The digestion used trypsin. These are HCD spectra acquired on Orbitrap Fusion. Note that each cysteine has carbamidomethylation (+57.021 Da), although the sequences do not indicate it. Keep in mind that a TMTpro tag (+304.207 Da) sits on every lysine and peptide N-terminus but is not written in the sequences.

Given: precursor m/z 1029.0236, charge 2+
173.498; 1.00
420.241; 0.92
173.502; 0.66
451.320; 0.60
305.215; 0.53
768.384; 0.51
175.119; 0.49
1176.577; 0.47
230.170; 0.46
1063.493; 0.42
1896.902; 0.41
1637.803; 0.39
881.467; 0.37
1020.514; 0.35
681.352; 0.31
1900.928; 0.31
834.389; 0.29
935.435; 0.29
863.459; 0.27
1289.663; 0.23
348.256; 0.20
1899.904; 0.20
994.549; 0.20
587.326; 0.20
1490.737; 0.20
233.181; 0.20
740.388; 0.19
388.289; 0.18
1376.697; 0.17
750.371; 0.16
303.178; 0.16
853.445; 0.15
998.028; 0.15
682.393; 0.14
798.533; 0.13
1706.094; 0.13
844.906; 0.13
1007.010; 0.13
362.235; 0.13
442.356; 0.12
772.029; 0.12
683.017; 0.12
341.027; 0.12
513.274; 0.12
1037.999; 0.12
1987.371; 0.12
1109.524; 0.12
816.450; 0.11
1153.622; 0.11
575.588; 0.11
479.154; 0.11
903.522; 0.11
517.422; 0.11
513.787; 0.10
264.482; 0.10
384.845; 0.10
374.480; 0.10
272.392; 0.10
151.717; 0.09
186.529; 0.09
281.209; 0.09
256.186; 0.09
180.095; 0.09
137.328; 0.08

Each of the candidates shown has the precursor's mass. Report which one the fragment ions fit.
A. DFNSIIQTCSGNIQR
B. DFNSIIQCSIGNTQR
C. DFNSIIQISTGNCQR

A fits best.

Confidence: near certain, 99%
Identified fragments:
y1+ 175.119
y2+ 303.178
y5+ 587.326
y7+ 834.389
y8+ 935.435
y9+ 1063.493
y10+ 1176.577
y11+ 1289.663
y12+ 1376.697
y13+ 1490.737
y14+ 1637.803
b1+ 420.241
b3+ 681.352
b4+ 768.384
b5+ 881.467
b6+ 994.549
y4-NH3+ 513.274
b4-H2O+ 750.371
b5-H2O+ 863.459
a4+ 740.388
prec-NH3++ 1020.514
cleaved tag 305.215